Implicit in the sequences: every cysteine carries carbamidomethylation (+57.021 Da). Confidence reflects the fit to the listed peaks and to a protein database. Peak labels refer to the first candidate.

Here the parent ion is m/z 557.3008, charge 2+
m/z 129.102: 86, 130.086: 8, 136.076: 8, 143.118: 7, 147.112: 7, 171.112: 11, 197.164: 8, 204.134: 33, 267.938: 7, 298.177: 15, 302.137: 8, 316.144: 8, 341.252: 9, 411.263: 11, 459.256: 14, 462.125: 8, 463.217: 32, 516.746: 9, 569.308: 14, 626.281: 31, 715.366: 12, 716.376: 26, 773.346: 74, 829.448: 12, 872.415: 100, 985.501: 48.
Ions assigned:
m/z 147.112: y1 +K
m/z 204.134: y2 +G
m/z 463.217: y5 +GSD
m/z 626.281: y6 +Y
m/z 773.346: y7 +F
m/z 872.415: y8 +V
m/z 985.501: y9 +L
m/z 341.252: b3 +KLV
m/z 129.102: y1-H2O
m/z 130.086: y1-NH3
m/z 302.137: y3-NH3
m/z 136.076: immonium Y
Candidates, best first:
1) KLVFYGSDGK, 99%
Molecular formula: C52H80N12O15
Mass error: +0.4 ppm
Explained intensity: 73%
Cleavages seen: 7 of 9
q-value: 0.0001
Measured neutral mass: 1112.587 Da
Order taken from the database: G6-D8

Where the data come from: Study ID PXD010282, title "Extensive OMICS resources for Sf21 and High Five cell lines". Species listed for the study: Spodoptera frugiperda and Trichoplusia ni. Sample details: strain: High Five; material: cells; extract: tryptic peptides, high pH reversed-phase prefractionated; method: MaxQuant Andromeda peak list, HCD FTMS. Proteins were proteolysed with trypsin. Where isotope peaks gave a fragment's charge, it was converted to its singly charged m/z.